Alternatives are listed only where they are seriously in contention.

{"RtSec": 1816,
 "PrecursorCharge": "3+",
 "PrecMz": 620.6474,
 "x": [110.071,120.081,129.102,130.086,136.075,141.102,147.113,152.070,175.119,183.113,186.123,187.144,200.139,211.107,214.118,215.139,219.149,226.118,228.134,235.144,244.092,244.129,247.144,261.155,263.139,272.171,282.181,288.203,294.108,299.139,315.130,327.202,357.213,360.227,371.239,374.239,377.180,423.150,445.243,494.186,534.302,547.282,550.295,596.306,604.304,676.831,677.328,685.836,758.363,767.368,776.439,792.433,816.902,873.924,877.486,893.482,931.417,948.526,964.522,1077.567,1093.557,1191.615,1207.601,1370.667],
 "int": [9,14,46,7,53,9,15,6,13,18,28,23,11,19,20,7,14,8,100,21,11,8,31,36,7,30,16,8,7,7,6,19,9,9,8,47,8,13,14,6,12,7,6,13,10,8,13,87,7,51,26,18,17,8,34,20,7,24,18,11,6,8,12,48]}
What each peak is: no ion series assigned
Best hit: unassigned
Observed mass: 1858.920 Da

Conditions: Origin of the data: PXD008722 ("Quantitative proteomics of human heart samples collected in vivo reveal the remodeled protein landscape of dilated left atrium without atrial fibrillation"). In terms of species, the sample is from Homo sapiens. The sample: material: right atrium biopsy; clinical group: mitral valve regurgitation; fraction: 12. Digestion: trypsin. Tandem mass spectra were obtained on Q Exactive by means of HCD fragmentation.